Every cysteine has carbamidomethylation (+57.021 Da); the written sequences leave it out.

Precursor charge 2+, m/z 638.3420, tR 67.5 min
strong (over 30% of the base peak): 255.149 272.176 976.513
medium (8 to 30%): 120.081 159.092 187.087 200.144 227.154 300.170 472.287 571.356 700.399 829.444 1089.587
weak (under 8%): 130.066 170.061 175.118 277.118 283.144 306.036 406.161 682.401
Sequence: WIFEEVSLPR
Conf.: 99%
Chemical formula: C61H90N14O16 | Monoisotopic mass: 1274.6659 Da | Error: +2.8 ppm | Explained intensity: 88% | Backbone bonds with an ion: 8 of 9 | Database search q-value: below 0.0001 | Observed mass: 1274.669 Da | Order not shown by the fragments: S7-L8
Peaks accounted for: 120.081 (F immonium); 159.092 (W immonium); 175.118 (y1); 255.149 (y2-NH3); 272.176 (y2); 277.118 (int(FE)); 300.170 (b2); 406.161 (int(FEE)); 472.287 (y4); 571.356 (y5); 700.399 (y6); 829.444 (y7); 976.513 (y8); 1089.587 (y9)

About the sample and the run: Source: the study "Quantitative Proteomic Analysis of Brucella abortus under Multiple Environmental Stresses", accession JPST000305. Species of origin: Brucella abortus. Experimental condition: strain: 104-M; material: cells. The digestion used trypsin. Measurements were performed with Q Exactive as the instrument.